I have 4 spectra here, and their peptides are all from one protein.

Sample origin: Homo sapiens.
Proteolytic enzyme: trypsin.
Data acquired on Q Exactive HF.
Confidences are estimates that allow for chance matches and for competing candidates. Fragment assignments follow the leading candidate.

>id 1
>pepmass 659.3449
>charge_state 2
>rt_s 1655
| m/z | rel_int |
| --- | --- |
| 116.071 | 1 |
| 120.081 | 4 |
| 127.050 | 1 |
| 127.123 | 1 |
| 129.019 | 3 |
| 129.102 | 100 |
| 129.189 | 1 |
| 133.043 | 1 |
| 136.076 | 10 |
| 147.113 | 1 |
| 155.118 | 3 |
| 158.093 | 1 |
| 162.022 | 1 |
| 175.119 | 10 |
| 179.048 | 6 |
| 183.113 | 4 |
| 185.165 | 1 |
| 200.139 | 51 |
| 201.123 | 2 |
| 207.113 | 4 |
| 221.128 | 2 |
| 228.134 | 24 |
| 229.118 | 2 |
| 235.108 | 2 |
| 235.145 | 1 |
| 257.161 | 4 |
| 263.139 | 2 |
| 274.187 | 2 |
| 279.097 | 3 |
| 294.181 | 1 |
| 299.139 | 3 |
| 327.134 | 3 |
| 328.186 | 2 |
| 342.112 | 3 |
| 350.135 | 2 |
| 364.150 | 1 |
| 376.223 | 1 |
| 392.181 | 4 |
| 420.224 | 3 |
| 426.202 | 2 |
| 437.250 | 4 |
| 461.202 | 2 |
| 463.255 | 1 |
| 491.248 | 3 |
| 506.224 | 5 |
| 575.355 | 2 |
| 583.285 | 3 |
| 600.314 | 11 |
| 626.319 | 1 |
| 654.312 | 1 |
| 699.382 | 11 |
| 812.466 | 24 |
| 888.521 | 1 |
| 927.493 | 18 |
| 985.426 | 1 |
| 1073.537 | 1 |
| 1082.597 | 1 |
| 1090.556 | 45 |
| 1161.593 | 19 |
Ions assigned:
129.102 → a1+
136.076 → Y immonium
158.093 → y1-NH3+
175.119 → y1+
200.139 → a2+
201.123 → internal DL-CO
207.113 → internal AY-CO
228.134 → b2+
229.118 → internal DL
235.108 → internal AY
235.145 → internal VY-CO
257.161 → y2-NH3+
263.139 → internal VY
274.187 → y2+
279.097 → internal YD
299.139 → internal YY-CO
327.134 → internal YY
328.186 → internal DLV
350.135 → internal AYD
376.223 → internal LVY
392.181 → internal YDL
420.224 → y3-NH3+
426.202 → internal VYY
437.250 → y3+
491.248 → internal YDLV
506.224 → b4+
583.285 → y4-NH3+
600.314 → y4+
699.382 → y5+
812.466 → y6+
927.493 → y7+
1073.537 → y8-NH3+
1090.556 → y8+
1161.593 → y9+
Candidate peptides:
  [Carbamidomethyl]-VAYDLVYYVR [85%]

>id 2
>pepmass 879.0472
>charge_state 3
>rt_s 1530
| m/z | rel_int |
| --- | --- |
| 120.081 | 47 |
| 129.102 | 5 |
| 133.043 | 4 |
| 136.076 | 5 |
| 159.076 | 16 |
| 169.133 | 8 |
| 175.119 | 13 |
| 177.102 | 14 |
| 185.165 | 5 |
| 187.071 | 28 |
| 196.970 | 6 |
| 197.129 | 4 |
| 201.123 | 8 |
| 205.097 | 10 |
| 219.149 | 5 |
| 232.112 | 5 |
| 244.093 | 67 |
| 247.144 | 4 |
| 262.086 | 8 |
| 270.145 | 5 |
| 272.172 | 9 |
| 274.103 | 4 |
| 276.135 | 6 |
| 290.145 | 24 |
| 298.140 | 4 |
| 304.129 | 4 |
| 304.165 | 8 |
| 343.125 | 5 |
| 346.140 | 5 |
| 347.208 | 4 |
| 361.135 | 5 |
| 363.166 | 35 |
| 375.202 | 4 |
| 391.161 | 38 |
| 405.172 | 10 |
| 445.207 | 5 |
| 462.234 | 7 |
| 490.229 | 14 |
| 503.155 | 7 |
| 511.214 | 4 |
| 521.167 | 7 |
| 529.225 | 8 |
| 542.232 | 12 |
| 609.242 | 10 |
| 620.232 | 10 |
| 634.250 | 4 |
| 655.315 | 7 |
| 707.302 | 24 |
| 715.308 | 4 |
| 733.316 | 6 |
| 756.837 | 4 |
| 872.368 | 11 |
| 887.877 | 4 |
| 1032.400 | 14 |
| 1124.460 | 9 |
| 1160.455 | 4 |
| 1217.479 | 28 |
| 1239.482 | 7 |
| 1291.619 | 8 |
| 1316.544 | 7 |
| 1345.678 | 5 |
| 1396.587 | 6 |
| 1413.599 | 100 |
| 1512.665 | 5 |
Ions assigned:
120.081 → F immonium
133.043 → C(cam) immonium
159.076 → a2+
169.133 → internal VP-CO
175.119 → y1+
177.102 → internal GF-CO
187.071 → b2+
197.129 → internal VP
201.123 → internal LS
205.097 → internal GF
219.149 → internal FV-CO
244.093 → b3+
247.144 → internal FV
262.086 → internal TC[Carbamidomethyl]
274.103 → internal GDT
276.135 → internal AGF
290.145 → y2+
304.165 → internal GFV
361.135 → internal SGDT
363.166 → a4+
375.202 → internal AGFV
391.161 → b4+
405.172 → y3+
462.234 → a5+
490.229 → b5+
542.232 → y4+
609.242 → y10++
655.315 → y5+
707.302 → y12++
756.837 → y13++
872.368 → y7+
1032.400 → y8+
1160.455 → y9+
1217.479 → y10+
1316.544 → y11+
1413.599 → y12+
1512.665 → y13+
Candidate peptides:
  DAGFVLSGDTC[Carbamidomethyl]VPVGQC[Carbamidomethyl]GC[Carbamidomethyl]LHDDR [99%]

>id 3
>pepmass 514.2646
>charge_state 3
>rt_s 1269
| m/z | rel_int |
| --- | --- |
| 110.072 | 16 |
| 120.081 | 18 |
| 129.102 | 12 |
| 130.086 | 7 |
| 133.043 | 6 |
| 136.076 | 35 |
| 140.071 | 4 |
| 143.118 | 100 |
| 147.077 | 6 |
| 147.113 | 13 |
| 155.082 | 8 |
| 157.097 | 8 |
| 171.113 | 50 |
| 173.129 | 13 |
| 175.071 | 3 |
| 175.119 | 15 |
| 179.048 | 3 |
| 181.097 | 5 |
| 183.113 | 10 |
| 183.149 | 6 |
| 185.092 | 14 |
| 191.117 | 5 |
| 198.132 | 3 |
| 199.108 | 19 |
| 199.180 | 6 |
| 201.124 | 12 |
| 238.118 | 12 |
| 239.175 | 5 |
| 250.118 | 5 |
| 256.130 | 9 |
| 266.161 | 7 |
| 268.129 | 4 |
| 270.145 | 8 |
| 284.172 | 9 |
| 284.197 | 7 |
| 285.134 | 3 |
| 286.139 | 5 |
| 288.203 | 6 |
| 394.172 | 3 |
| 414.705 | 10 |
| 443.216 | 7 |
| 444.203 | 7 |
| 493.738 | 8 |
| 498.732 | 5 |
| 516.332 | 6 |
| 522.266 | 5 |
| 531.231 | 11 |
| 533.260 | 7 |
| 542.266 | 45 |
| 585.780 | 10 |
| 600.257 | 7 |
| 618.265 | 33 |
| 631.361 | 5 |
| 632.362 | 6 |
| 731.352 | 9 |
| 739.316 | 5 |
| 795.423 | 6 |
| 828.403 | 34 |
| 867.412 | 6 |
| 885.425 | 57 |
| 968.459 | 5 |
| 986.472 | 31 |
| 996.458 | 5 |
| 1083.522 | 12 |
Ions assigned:
110.072 → H immonium
129.102 → y1-H2O+
130.086 → y1-NH3+
133.043 → C(cam) immonium
143.118 → a2+
147.077 → internal SS-CO
147.113 → y1+
155.082 → internal GP
157.097 → internal SP-CO
171.113 → b2+
173.129 → internal LS-CO
175.071 → internal SS
181.097 → internal PT-H2O
183.113 → internal LS-H2O
185.092 → internal SP
199.108 → internal PT
201.124 → internal LS
238.118 → internal PTG-H2O
256.130 → internal PTG
266.161 → y2-H2O+
268.129 → internal SPT-H2O
284.172 → y2+
284.197 → b3+
286.139 → internal SPT
414.705 → y7++
443.216 → y8++
444.203 → y3+
493.738 → y9++
531.231 → y4+
533.260 → y10-H2O++
542.266 → y10++
585.780 → y11++
600.257 → y5-H2O+
618.265 → y5+
731.352 → y6+
828.403 → y7+
867.412 → y8-H2O+
885.425 → y8+
968.459 → y9-H2O+
986.472 → y9+
1083.522 → y10+
Candidate peptides:
  GLLSSPTGPLSSC[Carbamidomethyl]HK [99%]

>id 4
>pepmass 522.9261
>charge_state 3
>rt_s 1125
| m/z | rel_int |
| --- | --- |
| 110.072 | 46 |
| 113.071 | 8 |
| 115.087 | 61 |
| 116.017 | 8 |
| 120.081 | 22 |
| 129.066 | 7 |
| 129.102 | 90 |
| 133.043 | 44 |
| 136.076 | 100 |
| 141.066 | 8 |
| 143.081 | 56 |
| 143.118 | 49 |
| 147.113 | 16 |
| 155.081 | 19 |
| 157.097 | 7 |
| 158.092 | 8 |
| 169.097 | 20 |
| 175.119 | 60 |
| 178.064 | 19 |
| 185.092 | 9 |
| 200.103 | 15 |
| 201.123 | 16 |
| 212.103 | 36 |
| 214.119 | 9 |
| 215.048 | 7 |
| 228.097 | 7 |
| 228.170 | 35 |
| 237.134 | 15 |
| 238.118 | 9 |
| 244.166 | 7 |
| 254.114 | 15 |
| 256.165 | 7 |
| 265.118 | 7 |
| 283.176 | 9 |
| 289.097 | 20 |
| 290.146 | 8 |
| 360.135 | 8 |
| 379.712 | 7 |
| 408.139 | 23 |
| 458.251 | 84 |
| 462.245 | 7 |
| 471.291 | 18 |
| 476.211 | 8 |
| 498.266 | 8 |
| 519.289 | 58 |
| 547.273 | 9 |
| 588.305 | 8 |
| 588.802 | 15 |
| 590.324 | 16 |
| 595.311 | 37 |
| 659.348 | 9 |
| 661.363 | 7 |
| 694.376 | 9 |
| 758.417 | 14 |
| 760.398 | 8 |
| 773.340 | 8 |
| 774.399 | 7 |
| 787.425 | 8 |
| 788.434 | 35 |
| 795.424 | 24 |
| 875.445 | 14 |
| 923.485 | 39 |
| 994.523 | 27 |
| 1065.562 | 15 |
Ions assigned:
110.072 → H immonium
115.087 → a2+
133.043 → C(cam) immonium
143.081 → b2+
158.092 → y1-NH3+
175.119 → y1+
200.103 → internal AAG
214.119 → b3+
360.135 → internal AC[Carbamidomethyl]Q
458.251 → y3+
462.245 → y8++
588.305 → y11-H2O++
588.802 → y11-NH3++
595.311 → y4+
694.376 → y5+
795.424 → y6+
923.485 → y8+
994.523 → y9+
1065.562 → y10+
Candidate peptides:
  AAAC[Carbamidomethyl]QAAGATVHPWR [99%]

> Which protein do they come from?
IgGFc-binding protein (FCGBP, Q9Y6R7).